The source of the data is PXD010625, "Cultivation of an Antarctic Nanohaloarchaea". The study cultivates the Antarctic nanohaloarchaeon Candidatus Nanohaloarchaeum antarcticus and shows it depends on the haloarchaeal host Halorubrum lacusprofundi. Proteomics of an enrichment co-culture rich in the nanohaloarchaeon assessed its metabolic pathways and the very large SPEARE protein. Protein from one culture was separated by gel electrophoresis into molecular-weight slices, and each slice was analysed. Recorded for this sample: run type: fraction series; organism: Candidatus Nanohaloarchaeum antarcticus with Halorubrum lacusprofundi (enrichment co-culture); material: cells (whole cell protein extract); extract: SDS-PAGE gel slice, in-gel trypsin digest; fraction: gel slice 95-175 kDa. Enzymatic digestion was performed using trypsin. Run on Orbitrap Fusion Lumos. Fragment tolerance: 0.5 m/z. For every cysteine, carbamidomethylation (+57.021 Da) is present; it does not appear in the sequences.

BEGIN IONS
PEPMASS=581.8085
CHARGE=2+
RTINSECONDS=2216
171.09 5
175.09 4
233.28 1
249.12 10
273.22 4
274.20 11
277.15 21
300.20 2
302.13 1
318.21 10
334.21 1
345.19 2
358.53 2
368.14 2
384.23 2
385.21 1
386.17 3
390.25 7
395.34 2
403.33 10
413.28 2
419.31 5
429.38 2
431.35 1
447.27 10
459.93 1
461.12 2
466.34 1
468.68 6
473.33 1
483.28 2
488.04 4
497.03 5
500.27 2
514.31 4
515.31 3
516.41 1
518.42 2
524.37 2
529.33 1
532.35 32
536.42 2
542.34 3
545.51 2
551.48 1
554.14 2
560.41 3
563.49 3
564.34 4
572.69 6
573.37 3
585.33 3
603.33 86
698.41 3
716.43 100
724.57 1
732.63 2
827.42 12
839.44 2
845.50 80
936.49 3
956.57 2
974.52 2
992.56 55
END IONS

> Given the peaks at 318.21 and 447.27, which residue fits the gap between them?
The distance between the peaks is 129.06, which fits the residue mass of glutamate (E), 129.04.

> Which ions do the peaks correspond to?
175.09 [y1 +R] | 274.20 [y2 +V] | 403.33 [y3 +E] | 532.35 [y4 +E] | 603.33 [y5 +A] | 716.43 [y6 +L] | 845.50 [y7 +E] | 992.56 [y8 +F] | 497.03 [y8 2+] | 171.09 [b2 +GL] | 318.21 [b3 +F] | 447.27 [b4 +E] | 560.41 [b5 +L] | 386.17 [y3-NH3] | 514.31 [y4-H2O] | 585.33 [y5-H2O] | 698.41 [y6-H2O] | 827.42 [y7-H2O] | 300.20 [b3-H2O] | 429.38 [b4-H2O] | 542.34 [b5-H2O] | 419.31 [a4]

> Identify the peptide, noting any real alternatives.
#1 GLFELAEEVR	secure